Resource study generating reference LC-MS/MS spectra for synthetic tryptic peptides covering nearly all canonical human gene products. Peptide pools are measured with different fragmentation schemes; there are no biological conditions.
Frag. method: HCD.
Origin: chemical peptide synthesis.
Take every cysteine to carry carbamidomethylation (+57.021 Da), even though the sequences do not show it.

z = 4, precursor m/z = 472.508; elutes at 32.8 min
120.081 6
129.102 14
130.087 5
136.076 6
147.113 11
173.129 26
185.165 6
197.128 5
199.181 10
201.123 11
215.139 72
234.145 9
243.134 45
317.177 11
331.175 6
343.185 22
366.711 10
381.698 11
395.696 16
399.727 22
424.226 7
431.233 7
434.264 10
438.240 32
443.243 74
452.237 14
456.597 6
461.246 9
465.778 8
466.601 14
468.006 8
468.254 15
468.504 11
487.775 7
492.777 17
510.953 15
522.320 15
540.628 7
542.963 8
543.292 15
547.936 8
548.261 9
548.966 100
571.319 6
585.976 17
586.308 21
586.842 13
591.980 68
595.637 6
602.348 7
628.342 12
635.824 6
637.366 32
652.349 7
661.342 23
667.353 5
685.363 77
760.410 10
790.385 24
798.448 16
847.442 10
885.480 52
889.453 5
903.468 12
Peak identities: 147.113 = y1 | 234.145 = y2 | 434.264 = y4 | 571.319 = y5 | 628.342 = y6 | 685.363 = y7 | 343.185 = y7^2 | 798.448 = y8 | 399.727 = y8^2 | 885.480 = y9 | 443.243 = y9^2 | 492.777 = y10^2 | 456.597 = y13^3 | 510.953 = y14^3 | 548.966 = y15^3 | 591.980 = y16^3 | 243.134 = b2 | 790.385 = b6 | 395.696 = b6^2 | 903.468 = b7 | 452.237 = b7^2 | 129.102 = y1-18 | 130.087 = y1-17 | 667.353 = y7-18 | 215.139 = a2 | 468.006 = precursor-18^4 | 468.254 = precursor-17^4 | 173.129 = internal-SL-28 | 201.123 = internal-SL | 548.261 = internal-NYRN | 136.076 = immonium Y | 468.504 = precursor-17^4 M+1
Peptide: LENYRNLVSLGGHSISK - 99%
Formula: C82H135N25O26 | Theoretical neutral mass: 1886.0010 Da | Cleavages seen: 14 of 16 | Residues whose order the peaks leave open: R5-N6, S14-I15